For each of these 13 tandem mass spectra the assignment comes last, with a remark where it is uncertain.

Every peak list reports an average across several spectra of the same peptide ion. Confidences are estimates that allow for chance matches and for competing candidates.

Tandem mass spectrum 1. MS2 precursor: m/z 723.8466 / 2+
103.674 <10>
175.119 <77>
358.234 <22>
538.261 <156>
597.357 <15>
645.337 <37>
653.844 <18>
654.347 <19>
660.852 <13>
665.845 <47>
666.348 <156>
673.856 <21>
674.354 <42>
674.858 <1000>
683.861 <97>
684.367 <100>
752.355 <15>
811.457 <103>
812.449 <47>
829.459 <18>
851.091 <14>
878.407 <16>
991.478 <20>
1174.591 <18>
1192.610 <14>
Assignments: y1 (175.12); b10-98 (1174.59); precursor-98^2 (674.86)
Possible peptides:
1. [iTRAQ4plex]-GATFNQS[Phospho]LTQR (0.35)
2. [iTRAQ4plex]-GATFNQSLT[Phospho]QR (0.15)
3. [iTRAQ4plex]-GAT[Phospho]FNQSLTQR (0.05)
The fragments leave the site open.

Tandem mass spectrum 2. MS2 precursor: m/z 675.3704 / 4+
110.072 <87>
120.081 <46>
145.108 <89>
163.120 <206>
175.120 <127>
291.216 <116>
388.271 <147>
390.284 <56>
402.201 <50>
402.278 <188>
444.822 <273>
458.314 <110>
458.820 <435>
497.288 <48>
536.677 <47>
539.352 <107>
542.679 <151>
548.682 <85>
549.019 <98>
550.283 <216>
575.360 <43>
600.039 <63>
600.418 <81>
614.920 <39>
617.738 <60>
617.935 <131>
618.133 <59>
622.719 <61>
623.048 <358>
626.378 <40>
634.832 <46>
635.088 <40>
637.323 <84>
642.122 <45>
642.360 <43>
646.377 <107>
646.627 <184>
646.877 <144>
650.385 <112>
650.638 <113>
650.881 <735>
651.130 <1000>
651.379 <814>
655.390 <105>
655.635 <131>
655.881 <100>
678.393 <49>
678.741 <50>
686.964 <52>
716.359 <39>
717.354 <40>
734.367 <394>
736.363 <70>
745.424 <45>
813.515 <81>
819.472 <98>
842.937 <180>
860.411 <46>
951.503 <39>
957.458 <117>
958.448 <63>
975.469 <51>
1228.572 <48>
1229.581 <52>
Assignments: y1 (175.12); y4 (550.28); y6 (734.37); y9 (975.47); b3^2 (402.28); b4^2 (458.82); b7^2 (686.96); b7^3 (458.31); y6-18 (716.36); y7-18^2 (402.20); y8-18 (860.41); y9-18 (957.46); y9-17 (958.45); y12-98 (1228.57); y15-98^2 (842.94); b10-98^2 (813.52); precursor-98^4 (650.88); immonium F (120.08); cleaved tag (145.11); precursor-98^4 M+1 (651.13); precursor-98^4 M+2 (651.38); y12-98 M+1 (1229.58)
Possible peptides:
1. [iTRAQ4plex]-K[iTRAQ4plex]NK[iTRAQ4plex]LPSK[iTRAQ4plex]PSS[Phospho]PGSPSPMFR (0.65)
2. [iTRAQ4plex]-K[iTRAQ4plex]NK[iTRAQ4plex]LPSK[iTRAQ4plex]PSSPGS[Phospho]PSPMFR (0.10)
3. [iTRAQ4plex]-K[iTRAQ4plex]NK[iTRAQ4plex]LPSK[iTRAQ4plex]PS[Phospho]SPGSPSPMFR (0.10)
The fragments leave the site open.

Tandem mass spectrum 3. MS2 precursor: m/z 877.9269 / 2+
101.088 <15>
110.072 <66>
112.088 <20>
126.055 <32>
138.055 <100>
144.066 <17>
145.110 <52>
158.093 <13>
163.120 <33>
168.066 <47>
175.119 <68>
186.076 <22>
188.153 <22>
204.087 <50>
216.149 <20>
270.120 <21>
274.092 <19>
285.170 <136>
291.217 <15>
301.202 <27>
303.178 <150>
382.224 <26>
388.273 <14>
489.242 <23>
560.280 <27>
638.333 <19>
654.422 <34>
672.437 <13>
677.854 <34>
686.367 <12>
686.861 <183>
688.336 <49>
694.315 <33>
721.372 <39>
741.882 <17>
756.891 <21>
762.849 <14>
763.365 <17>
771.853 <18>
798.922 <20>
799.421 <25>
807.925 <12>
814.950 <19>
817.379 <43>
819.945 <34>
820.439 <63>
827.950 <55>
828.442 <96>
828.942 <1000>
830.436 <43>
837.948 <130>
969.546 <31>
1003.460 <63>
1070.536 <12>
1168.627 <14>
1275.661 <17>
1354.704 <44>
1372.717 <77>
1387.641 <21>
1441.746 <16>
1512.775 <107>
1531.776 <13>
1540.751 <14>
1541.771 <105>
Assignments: y1 (175.12); y2 (303.18); y4 (489.24); y5 (560.28); y6 (688.34); y7 (817.38); y8 (1003.46); y9 (1275.66); y9^2 (638.33); y10 (1372.72); y10^2 (686.86); b1 (216.15); y1-17 (158.09); y11-98 (1441.75); y11-98^2 (721.37); b2-98 (285.17); b3-98 (382.22); b4-98 (654.42); b6-98 (969.55); b8-98 (1168.63); b10-98 (1354.70); b10-98^2 (677.85); b11-98^2 (741.88); a1 (188.15); precursor-98^2 (828.94); immonium R-17 (112.09); cleaved tag (145.11)
Possible peptides:
1. [iTRAQ4plex]-AS[Phospho]PK[iTRAQ4plex]WEQAGEQR (0.99)
Modifications: an iTRAQ 4-plex tag on the N-terminus, phosphorylation on S2 and an iTRAQ 4-plex tag on K4
Chemical formula: C67[13C]6H116N21[15N]2O25P
Protein match: Nestin (Nes, Q6P5H2)
Location: 1564-1575

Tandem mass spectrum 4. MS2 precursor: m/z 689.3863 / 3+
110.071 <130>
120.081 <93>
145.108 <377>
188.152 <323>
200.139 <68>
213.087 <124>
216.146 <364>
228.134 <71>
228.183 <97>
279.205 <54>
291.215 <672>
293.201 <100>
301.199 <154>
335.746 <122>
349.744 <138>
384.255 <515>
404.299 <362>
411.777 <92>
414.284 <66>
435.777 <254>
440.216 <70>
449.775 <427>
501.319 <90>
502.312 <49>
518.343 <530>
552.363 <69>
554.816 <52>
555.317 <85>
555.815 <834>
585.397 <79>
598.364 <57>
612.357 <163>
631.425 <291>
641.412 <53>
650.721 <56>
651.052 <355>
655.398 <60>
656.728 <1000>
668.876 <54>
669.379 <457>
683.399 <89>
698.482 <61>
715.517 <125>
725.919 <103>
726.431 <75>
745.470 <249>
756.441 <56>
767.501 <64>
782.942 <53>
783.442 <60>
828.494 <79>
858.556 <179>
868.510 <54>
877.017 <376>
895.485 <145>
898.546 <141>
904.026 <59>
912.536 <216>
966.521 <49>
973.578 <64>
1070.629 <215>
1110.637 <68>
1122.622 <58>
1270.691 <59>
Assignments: y1 (291.22); y2 (404.30); y3 (518.34); y4 (631.43); y5 (745.47); y6 (858.56); y7 (973.58); y8 (1070.63); b1 (216.15); b3 (585.40); b3^2 (293.20); b4 (698.48); b4^2 (349.74); y3-17 (501.32); y10-98 (1270.69); y12-98^2 (828.49); y13-98^2 (877.02); b5-98 (767.50); b5-98^2 (384.26); b6-98 (898.55); b6-98^2 (449.78); b8-98^2 (555.82); b9-98^2 (612.36); b10-98^2 (669.38); b11-98^2 (725.92); b12-98^2 (782.94); a1 (188.15); precursor-98^3 (656.73); int LN-28 (200.14); int PD (213.09); int LN (228.13); int PDLN (440.22); cleaved tag (145.11); b11-98^2 M+1 (726.43); b12-98^2 M+1 (783.44)
Possible peptides:
1. [iTRAQ4plex]-APK[iTRAQ4plex]IS[Phospho]MPDLNLNLK[iTRAQ4plex] (0.99)
Modifications: an iTRAQ 4-plex tag on the N-terminus, an iTRAQ 4-plex tag on K3, phosphorylation on S5 and an iTRAQ 4-plex tag on K14
Chemical formula: C81[13C]9H157N21[15N]3O26PS

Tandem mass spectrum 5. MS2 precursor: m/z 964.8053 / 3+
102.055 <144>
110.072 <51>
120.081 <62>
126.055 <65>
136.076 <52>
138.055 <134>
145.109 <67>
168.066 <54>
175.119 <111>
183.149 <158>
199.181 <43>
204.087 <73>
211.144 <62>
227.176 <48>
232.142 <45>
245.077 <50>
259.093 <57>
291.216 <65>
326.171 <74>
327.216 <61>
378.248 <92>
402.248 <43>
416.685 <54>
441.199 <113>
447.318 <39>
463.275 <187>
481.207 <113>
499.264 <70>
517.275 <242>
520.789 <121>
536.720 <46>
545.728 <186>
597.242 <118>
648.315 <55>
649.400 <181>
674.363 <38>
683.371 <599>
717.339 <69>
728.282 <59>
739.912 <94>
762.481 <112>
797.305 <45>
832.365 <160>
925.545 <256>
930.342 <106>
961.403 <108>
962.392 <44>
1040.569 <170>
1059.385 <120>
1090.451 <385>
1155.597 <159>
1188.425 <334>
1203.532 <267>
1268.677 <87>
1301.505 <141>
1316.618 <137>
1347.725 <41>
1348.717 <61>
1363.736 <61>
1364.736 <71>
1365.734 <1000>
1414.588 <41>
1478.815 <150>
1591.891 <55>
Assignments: y1 (175.12); y2 (447.32); y4 (649.40); y5 (762.48); y6 (925.55); y6^2 (463.28); y7 (1040.57); y7^2 (520.79); y8 (1155.60); y9 (1268.68); y10 (1365.73); y10^2 (683.37); y11 (1478.82); y11^2 (739.91); y12 (1591.89); b1 (232.14); b3 (402.25); b4 (517.28); b5 (648.32); b7 (930.34); b8 (1059.39); b9 (1188.43); b10 (1301.51); b11 (1414.59); y10-18 (1347.73); y10-17 (1348.72); y10-18^2 (674.36); b2-18 (327.22); b4-18 (499.26); b6-98 (717.34); b6-18 (797.31); b7-98 (832.37); b8-98 (961.40); b9-98 (1090.45); b10-98 (1203.53); b11-98 (1316.62); int LP-28 (183.15); int LL-28 (199.18); int LP (211.14); int LL (227.18); int DE (245.08); int EE (259.09); int PID (326.17); int PIDD (441.20); immonium E (102.06); immonium Y (136.08); cleaved tag (145.11); b8-98 M+1 (962.39)
Possible peptides:
1. [iTRAQ4plex]-SLGDMS[Phospho]DEELLLPIDDYLAMK[iTRAQ4plex]R (0.90)
2. [iTRAQ4plex]-S[Phospho]LGDMSDEELLLPIDDYLAMK[iTRAQ4plex]R (0.10)
The fragments leave the site open.
Modifications: an iTRAQ 4-plex tag on the N-terminus, phosphorylation on S6 and an iTRAQ 4-plex tag on K21
Chemical formula: C117[13C]6H203N28[15N]2O43PS2
Protein match: Titin (Ttn, A2ASS6)
Location: 33875-33896

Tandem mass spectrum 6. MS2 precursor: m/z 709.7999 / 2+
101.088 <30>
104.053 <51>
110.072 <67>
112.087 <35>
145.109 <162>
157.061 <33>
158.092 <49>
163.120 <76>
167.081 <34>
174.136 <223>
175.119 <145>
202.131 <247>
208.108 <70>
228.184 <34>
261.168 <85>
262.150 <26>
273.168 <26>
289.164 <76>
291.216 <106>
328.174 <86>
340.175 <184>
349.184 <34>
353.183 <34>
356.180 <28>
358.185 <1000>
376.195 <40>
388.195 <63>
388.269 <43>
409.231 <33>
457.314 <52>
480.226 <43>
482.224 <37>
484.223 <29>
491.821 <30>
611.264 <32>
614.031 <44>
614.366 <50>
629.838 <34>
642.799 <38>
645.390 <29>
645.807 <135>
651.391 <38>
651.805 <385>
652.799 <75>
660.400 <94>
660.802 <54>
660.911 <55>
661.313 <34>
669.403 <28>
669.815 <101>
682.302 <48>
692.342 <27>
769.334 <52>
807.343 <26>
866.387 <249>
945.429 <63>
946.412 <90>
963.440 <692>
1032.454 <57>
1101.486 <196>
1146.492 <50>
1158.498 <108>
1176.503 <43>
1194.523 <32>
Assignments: y1 (175.12); y2 (262.15); y3 (349.18); y4 (480.23); y5 (611.26); y6 (682.30); y7 (769.33); y8 (866.39); y9 (963.44); y9^2 (482.22); b1 (202.13); b2 (289.16); y1-17 (158.09); y9-18 (945.43); y9-17 (946.41); y10-98 (1032.45); b3-98 (358.19); a1 (174.14); a2 (261.17); int PPSA (353.18); int PPSAM (484.22); immonium M (104.05); immonium R-17 (112.09); cleaved tag (145.11)
Possible peptides:
1. [iTRAQ4plex]-GSS[Phospho]PPSAMMSSR (0.99)
Modifications: an iTRAQ 4-plex tag on the N-terminus and phosphorylation on S3
Chemical formula: C50[13C]3H92N16[15N]O22PS2
Protein match: Nuclear receptor coactivator 3 (Ncoa3, O09000)
Location: 1302-1313

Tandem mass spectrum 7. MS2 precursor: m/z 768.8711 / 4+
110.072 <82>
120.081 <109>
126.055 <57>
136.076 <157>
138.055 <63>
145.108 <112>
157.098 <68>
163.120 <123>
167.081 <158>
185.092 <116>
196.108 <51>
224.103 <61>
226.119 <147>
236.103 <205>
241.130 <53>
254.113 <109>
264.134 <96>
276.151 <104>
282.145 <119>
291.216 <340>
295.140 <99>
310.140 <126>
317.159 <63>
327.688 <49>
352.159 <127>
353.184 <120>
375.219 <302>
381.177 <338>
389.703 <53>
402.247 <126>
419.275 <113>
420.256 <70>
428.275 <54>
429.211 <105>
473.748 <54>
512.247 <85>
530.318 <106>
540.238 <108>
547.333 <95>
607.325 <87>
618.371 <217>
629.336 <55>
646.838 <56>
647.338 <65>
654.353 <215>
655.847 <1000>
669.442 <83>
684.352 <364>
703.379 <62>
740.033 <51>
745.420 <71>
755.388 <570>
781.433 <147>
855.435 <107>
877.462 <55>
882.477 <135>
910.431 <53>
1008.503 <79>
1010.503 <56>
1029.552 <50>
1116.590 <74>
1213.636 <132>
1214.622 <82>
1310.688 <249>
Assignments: y1 (291.22); y2 (419.28); y3 (547.33); y4 (618.37); y5 (781.43); y6 (882.48); y7 (1029.55); y8 (1116.59); y9 (1213.64); y9^2 (607.33); y10 (1310.69); y10^2 (655.85); b1 (276.15); b2 (375.22); b5 (684.35); b6 (755.39); y2-17 (402.25); y10-18^2 (646.84); y10-17^2 (647.34); b9-18 (1008.50); int PS-28 (157.10); int PS-18 (167.08); int PS (185.09); int PQ (226.12); int PPS-18 (264.13); int PPS (282.15); int PPD (310.14); int PPDA (381.18); int PPSF (429.21); immonium F (120.08); immonium Y (136.08); cleaved tag (145.11); y9 M+1 (1214.62)
Possible peptides:
1. [iTRAQ4plex]-MVPPDAPSSVSTGS[Phospho]PQPPSFTYAQQK[iTRAQ4plex] (0.45)
2. [iTRAQ4plex]-MVPPDAPS[Phospho]SVSTGSPQPPSFTYAQQK[iTRAQ4plex] (0.20)
3. [iTRAQ4plex]-MVPPDAPSS[Phospho]VSTGSPQPPSFTYAQQK[iTRAQ4plex] (0.20)
4. [iTRAQ4plex]-MVPPDAPSSVS[Phospho]TGSPQPPSFTYAQQK[iTRAQ4plex] (0.10)
The fragments leave the site open.
Protein match: Zyxin (Zyx, Q62523)
Location: 287-312

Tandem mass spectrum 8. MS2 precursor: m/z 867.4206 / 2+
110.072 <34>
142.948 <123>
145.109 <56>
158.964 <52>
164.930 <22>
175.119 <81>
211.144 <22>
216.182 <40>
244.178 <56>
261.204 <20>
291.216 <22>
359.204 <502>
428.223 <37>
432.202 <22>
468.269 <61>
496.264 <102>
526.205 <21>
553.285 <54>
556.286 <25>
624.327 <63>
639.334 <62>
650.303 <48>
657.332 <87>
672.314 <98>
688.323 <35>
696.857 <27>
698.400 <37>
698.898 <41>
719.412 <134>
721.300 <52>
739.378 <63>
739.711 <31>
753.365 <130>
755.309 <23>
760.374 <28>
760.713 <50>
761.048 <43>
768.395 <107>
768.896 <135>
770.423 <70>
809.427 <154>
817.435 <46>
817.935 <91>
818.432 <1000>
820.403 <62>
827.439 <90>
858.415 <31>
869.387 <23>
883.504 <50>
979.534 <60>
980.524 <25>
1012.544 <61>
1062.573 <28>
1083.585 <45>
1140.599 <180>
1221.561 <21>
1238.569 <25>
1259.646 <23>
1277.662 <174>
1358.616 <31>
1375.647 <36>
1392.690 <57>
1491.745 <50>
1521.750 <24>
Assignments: y1 (175.12); y4 (526.21); y6 (755.31); y11 (1238.57); b1 (244.18); b2 (359.20); b3 (496.26); b4 (553.29); b5 (624.33); b6 (753.37); b8 (979.53); b11 (1375.65); b11^2 (688.32); y4-98 (428.22); y5-98 (556.29); y6-98 (657.33); y7-98 (770.42); y8-98 (883.50); y9-98 (1012.54); y10-98 (1083.59); y11-98 (1140.60); y11-17 (1221.56); y13-98 (1392.69); b9-18 (1062.57); b11-98 (1277.66); b11-17 (1358.62); b11-98^2 (639.33); a1 (216.18); a3 (468.27); precursor-98^2 (818.43); precursor-18^2 (858.42); immonium H (110.07); cleaved tag (145.11); b8 M+1 (980.52)
Possible peptides:
1. [iTRAQ4plex]-VDHGAEIITQS[Phospho]PSR (0.90)
2. [iTRAQ4plex]-VDHGAEIITQSPS[Phospho]R (0.10)
The fragments leave the site open.
Modifications: an iTRAQ 4-plex tag on the N-terminus and phosphorylation on S11
Chemical formula: C67[13C]3H117N21[15N]O27P
Protein match: Microtubule-associated protein 2 (Map2, P20357)
Location: 1773-1786

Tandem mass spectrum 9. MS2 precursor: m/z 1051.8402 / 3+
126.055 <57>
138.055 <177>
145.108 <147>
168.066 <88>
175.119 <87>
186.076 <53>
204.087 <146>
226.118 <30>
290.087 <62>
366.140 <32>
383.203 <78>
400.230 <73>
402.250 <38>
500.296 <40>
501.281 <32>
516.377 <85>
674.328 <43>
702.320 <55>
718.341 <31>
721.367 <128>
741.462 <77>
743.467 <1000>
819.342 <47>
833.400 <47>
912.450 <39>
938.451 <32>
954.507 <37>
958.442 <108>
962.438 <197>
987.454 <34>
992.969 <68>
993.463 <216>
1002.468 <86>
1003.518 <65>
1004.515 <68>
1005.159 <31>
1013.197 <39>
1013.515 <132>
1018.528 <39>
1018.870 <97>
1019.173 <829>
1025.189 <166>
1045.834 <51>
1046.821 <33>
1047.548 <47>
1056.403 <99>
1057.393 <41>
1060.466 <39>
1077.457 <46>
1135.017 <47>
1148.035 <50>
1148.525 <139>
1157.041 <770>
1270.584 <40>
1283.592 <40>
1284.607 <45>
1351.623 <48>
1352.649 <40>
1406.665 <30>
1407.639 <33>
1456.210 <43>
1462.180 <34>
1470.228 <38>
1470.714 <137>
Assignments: y1 (175.12); y3 (400.23); y4 (501.28); y7 (833.40); y8 (962.44); y9 (1077.46); y10 (1148.53); y21^2 (1157.04); b2 (516.38); b16^2 (1003.52); y3-17 (383.20); y21-18^2 (1148.04); y24-98^2 (1270.58); y25-98^2 (1406.67); b5-98 (743.47); b7-17 (1018.53); b16-98^2 (954.51); b18-98^2 (1047.55); precursor-98^3 (1019.17); precursor-18^3 (1045.83); int PQ (226.12); cleaved tag (145.11)
Possible peptides:
1. [iTRAQ4plex]-VK[iTRAQ4plex]SGT[Phospho]PPRPGSVTNMQADEC[Carbamidomethyl]TATPQR (0.65)
2. [iTRAQ4plex]-VK[iTRAQ4plex]SGTPPRPGS[Phospho]VTNMQADEC[Carbamidomethyl]TATPQR (0.10)
3. [iTRAQ4plex]-VK[iTRAQ4plex]SGTPPRPGSVT[Phospho]NMQADEC[Carbamidomethyl]TATPQR (0.10)
4. [iTRAQ4plex]-VK[iTRAQ4plex]S[Phospho]GTPPRPGSVTNMQADEC[Carbamidomethyl]TATPQR (0.05)
The fragments leave the site open.
Protein match: Serine/arginine repetitive matrix protein 2 (Srrm2, Q8BTI8)
Location: 819-844

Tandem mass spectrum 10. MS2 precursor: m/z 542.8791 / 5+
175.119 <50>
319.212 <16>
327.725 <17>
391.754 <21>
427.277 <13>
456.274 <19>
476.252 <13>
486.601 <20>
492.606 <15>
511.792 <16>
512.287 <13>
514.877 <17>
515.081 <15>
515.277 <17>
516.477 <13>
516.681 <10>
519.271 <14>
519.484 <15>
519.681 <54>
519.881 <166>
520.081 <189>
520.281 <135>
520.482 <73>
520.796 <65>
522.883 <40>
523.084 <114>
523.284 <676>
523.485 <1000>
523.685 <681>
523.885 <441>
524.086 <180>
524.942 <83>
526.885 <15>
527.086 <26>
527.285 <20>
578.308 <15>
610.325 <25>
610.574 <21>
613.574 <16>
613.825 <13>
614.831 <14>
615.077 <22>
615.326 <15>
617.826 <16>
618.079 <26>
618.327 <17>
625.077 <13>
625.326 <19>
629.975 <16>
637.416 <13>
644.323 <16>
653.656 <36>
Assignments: y1 (175.12); y5^2 (327.73); y7^2 (391.75); y8^2 (456.27); y9^2 (520.80); y10^2 (578.31); y12^3 (476.25); y3-17 (427.28); y5-17 (637.42); y5-17^2 (319.21); y9-18^2 (511.79); y9-17^2 (512.29); precursor-98^5 (523.28); precursor-98^5 M+1 (523.49); precursor-98^5 M+2 (523.69); precursor-98^5 M+3 (523.89)
Possible peptides:
1. [iTRAQ4plex]-K[iTRAQ4plex]VS[Phospho]WSGRDRDDEEGAPLLRR (0.50)
2. [iTRAQ4plex]-K[iTRAQ4plex]VSWS[Phospho]GRDRDDEEGAPLLRR (0.40)
The fragments leave the site open.
Protein match: H(+)/Cl(-) exchange transporter 7 (Clcn7, O70496)
Location: 7-26

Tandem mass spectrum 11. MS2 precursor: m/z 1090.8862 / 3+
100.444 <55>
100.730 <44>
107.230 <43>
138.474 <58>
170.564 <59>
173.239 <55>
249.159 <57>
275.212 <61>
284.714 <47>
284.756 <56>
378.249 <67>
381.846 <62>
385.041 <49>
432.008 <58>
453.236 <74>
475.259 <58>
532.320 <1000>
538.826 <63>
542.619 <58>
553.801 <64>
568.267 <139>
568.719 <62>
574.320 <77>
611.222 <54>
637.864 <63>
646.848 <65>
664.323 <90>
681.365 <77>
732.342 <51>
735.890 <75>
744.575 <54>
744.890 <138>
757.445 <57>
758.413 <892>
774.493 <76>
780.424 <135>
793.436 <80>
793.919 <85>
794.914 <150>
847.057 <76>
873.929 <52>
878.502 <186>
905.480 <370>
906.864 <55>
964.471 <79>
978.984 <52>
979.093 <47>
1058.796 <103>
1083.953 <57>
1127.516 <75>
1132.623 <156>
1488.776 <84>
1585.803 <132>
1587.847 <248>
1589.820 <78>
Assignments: y2 (378.25); y4 (532.32); y6 (758.41); y7 (905.48); y7^2 (453.24); y9 (1132.62); y12 (1488.78); y12^2 (744.89); y13 (1585.80); y13^2 (793.44); b6 (878.50); b9^2 (574.32); y12-18^2 (735.89); b15-98 (1587.85); b18-98^2 (964.47); int PENLN (568.27)
Possible peptides:
1. [iTRAQ4plex]-K[iTRAQ4plex]AVGSM[Oxidation]PTAGSAGS[Phospho]VPENLNLFPEPGSK[iTRAQ4plex] (0.50)
2. [iTRAQ4plex]-K[iTRAQ4plex]AVGSM[Oxidation]PTAGS[Phospho]AGSVPENLNLFPEPGSK[iTRAQ4plex] (0.35)
The fragments leave the site open.
Protein match: Stromal membrane-associated protein 2 (Smap2, Q7TN29)
Location: 226-253

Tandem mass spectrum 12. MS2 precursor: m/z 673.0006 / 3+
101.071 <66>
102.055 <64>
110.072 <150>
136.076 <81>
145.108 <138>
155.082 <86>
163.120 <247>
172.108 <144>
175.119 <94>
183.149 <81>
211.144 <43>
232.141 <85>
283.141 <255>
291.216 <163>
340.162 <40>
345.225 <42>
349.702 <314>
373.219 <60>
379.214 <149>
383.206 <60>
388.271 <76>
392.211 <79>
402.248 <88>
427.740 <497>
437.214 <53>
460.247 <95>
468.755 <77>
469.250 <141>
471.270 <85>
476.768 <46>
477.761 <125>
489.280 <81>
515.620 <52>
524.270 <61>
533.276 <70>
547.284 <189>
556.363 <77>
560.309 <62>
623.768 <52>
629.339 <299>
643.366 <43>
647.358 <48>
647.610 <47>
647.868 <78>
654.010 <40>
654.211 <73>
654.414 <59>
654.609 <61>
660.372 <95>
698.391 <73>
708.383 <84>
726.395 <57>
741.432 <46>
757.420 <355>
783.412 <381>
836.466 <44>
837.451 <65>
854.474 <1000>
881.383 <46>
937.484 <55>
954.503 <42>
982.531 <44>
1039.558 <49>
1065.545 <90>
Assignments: y1 (175.12); y3 (373.22); y4 (460.25); y5 (547.28); y6 (660.37); y7 (757.42); y7^2 (379.21); y8 (854.47); y8^2 (427.74); y9 (982.53); y10 (1039.56); b1 (232.14); b2 (345.23); b3 (402.25); b4 (489.28); b8 (881.38); y8-18 (836.47); y8-17 (837.45); b4-18 (471.27); b6-98 (629.34); b7-98 (726.40); b8-98 (783.41); b10-98 (937.48); b11-98 (1065.55); int PG (155.08); int PL-28 (183.15); int PL (211.14); int PGQ (283.14); int GPGQ (340.16); int PGPGQ (437.21); immonium Q (101.07); cleaved tag (145.11)
Possible peptides:
1. [iTRAQ4plex]-SIGSAS[Phospho]PGPGQPPLSSPTR (0.99)
Modifications: an iTRAQ 4-plex tag on the N-terminus and phosphorylation on S6
Chemical formula: C80[13C]3H138N24[15N]O31P
Protein match: Palmitoyltransferase ZDHHC5 (Zdhhc5, Q8VDZ4)
Location: 679-697

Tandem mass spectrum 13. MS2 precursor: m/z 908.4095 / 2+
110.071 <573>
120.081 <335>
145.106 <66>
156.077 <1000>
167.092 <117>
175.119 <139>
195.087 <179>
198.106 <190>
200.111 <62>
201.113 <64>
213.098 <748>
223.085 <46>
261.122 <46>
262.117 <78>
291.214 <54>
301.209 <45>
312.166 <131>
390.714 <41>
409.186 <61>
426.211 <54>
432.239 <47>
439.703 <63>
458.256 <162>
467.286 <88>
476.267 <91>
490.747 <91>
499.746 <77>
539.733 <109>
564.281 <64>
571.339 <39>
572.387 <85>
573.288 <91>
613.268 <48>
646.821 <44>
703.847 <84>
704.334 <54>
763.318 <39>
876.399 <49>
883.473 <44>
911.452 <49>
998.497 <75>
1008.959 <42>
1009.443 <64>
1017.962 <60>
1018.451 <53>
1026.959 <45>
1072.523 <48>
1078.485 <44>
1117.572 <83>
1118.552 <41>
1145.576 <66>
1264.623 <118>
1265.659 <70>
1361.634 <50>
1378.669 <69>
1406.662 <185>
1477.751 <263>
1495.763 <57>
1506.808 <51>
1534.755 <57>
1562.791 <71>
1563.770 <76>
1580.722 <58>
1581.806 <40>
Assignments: y1 (156.08); y2 (213.10); y3 (312.17); y4 (426.21); b1 (301.21); b7 (1009.44); y2-18 (195.09); y4-17 (409.19); b3-98 (467.29); b7-98 (911.45); b8-98 (998.50); b8-98^2 (499.75); b8-18^2 (539.73); b9-98 (1145.58); b9-18^2 (613.27); b10-98^2 (646.82); b11-98 (1406.66); b11-98^2 (703.85); int FN (262.12); immonium H (110.07); immonium F (120.08); cleaved tag (145.11)
Possible peptides:
1. [iTRAQ4plex]-RPS[Phospho]QNAMSFFNVGH (0.99)
Modifications: an iTRAQ 4-plex tag on the N-terminus and phosphorylation on S3
Chemical formula: C73[13C]3H115N23[15N]O24PS
Protein match: Oxysterol-binding protein-related protein 11 (Osbpl11, Q8CI95)
Location: 192-205

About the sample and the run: The sample originates from Mus musculus. Frag. method: HCD.